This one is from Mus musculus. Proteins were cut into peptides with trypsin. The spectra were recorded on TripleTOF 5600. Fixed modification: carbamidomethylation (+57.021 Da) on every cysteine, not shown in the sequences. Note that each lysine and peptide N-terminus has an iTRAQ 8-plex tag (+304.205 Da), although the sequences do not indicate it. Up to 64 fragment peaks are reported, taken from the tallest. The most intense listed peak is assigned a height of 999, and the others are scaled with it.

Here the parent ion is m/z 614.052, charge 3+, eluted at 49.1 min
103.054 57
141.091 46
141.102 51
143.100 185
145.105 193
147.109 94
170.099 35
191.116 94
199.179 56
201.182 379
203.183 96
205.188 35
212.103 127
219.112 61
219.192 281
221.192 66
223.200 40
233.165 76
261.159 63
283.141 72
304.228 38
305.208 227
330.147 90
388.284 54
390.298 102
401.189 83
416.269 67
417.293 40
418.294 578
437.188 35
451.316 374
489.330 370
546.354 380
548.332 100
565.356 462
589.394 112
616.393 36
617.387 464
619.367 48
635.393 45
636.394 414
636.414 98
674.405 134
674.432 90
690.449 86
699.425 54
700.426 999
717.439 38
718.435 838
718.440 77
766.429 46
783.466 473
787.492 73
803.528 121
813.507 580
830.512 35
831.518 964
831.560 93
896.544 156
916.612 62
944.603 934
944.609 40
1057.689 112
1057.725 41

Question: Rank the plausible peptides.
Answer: LAGATLLIFANK
Probability: 99%
Not ruled out: none

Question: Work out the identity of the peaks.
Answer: 191.116 is internal FA-CO; 219.112 is internal FA; 233.165 is internal IF-CO; 261.159 is internal IF; 305.208 is intact tag; 390.298 is a1; 418.294 is b1; 451.316 is y1; 489.330 is b2; 546.354 is b3; 548.332 is y2-NH3; 565.356 is y2; 589.394 is a4; 617.387 is b4; 619.367 is y3-NH3; 636.394 is y3; 700.426 is b5-H2O; 718.440 is b5; 766.429 is y4-NH3; 783.466 is y4; 803.528 is a6; 813.507 is b6-H2O; 831.518 is b6; 896.544 is y5; 916.612 is a7; 944.609 is b7; 1057.689 is b8

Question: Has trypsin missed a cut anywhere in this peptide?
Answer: It has none.

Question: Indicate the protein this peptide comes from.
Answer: ADP-ribosylation factor-like protein 2 (Arl2, Q9D0J4), residues 115 to 126.

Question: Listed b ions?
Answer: b1, b2, b3, b4, b5, b6, b7 and b8.

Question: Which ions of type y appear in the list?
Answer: y1, y2, y3, y4 and y5.